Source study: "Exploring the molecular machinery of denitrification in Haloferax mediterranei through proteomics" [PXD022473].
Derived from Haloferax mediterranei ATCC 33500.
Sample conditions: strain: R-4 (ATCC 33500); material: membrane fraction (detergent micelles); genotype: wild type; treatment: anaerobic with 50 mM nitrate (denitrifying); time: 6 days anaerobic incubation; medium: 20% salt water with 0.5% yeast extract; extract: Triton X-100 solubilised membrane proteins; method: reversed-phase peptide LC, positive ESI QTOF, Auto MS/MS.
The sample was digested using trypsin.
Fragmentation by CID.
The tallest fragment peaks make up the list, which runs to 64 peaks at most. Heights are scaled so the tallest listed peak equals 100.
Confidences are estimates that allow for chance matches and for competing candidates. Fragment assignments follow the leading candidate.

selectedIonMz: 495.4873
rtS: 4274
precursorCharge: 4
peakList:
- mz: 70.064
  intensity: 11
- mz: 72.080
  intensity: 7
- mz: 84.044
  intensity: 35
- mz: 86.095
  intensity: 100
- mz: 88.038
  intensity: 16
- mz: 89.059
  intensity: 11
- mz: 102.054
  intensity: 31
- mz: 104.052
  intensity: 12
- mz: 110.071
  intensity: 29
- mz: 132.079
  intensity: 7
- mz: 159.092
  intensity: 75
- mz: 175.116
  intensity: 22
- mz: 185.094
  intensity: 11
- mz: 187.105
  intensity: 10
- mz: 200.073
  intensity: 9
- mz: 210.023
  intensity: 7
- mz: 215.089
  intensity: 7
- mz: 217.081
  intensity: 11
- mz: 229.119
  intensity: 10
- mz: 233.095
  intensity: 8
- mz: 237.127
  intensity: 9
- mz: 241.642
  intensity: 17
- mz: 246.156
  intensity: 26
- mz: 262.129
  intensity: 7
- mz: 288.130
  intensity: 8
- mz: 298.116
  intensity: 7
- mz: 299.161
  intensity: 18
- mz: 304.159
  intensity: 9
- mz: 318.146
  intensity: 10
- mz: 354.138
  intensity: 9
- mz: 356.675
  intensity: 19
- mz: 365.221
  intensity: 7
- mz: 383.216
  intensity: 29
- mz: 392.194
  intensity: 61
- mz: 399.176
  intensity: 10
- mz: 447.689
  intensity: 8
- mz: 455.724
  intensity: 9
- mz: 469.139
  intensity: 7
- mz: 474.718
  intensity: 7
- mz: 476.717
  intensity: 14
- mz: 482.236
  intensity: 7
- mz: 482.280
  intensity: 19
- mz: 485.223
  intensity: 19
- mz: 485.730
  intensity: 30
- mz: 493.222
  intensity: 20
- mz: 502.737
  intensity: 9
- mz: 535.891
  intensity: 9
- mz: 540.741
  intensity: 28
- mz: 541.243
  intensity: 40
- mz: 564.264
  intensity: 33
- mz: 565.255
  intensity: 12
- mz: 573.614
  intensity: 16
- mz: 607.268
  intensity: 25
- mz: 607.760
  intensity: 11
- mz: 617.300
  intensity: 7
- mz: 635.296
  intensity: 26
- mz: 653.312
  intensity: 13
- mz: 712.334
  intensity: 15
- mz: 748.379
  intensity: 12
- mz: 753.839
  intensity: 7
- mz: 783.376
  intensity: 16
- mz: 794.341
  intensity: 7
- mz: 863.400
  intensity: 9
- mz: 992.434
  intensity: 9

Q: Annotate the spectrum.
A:
86.095 → imm. L/I
159.092 → imm. W
392.194 → y7(2+)
541.243 → y9-NH3(2+)
84.044 → imm. E-H2O
564.264 → b5-H2O
102.054 → a1
383.216 → y3
110.071 → imm. H
540.741 → y9-H2O(2+)
246.156 → y2
635.296 → b6-H2O
607.268 → y10(2+)
175.116 → y1
493.222 → b4-H2O
482.280 → y4
485.223 → y8(2+)
356.675 → y6(2+)
299.161 → y5(2+)
241.642 → y4(2+)
783.376 → y7
573.614 → y15(3+)
712.334 → y6
476.717 → y8-NH3(2+)
653.312 → b6
104.052 → imm. M
748.379 → b7-H2O
318.146 → b6-H2O(2+)
229.119 → internal LD
992.434 → b9-H2O
863.400 → b8-H2O
233.095 → a2
72.080 → imm. V
617.300 → y16(3+)

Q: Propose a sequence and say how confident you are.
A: EMLHAALDEWADDVHAR (0.99)